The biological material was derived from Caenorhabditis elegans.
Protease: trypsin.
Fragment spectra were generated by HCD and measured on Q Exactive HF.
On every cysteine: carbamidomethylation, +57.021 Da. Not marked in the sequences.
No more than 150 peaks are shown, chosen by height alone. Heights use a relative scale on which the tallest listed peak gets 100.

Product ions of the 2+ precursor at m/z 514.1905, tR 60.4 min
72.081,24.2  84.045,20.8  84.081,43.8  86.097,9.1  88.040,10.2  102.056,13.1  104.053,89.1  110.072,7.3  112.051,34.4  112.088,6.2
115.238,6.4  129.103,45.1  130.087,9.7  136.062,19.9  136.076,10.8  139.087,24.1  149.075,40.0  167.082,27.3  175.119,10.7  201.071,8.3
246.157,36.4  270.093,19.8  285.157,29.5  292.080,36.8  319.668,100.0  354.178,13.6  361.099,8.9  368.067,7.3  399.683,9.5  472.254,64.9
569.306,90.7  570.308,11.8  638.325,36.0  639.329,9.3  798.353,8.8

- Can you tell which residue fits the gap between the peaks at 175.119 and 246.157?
  Observed difference: 71.038. Matching residue: alanine (A). Residue mass: 71.037.

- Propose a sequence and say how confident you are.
  MCS(ph)PPEAR
Est. probability: 99%

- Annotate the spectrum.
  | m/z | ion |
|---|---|
| 84.045 | E-H2O immonium |
| 102.056 | E immonium |
| 104.053 | M immonium |
| 112.088 | R-NH3 immonium |
| 175.119 | y1 |
| 246.157 | y2 |
| 285.157 | y5++ |
| 292.080 | b2 |
| 319.668 | y6-H3PO4++ |
| 361.099 | b3-H3PO4 |
| 399.683 | y7-H3PO4++ |
| 472.254 | y4 |
| 569.306 | y5 |
| 570.308 | y5 13C |
| 638.325 | y6-H3PO4 |
| 639.329 | y6-H3PO4 13C |
| 798.353 | y7-H3PO4 |

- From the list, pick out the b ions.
  b2.

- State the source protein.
  Dynein axonemal light chain 1 (ccep-97, O16366), residues 393 to 400.

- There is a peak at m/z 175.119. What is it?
  The peak at m/z 175.119 comes from y1, that is, the last residue (R), charge 1+.

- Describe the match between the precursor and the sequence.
  Using the theoretical m/z of 514.1905, one obtains an error of 0.0 ppm.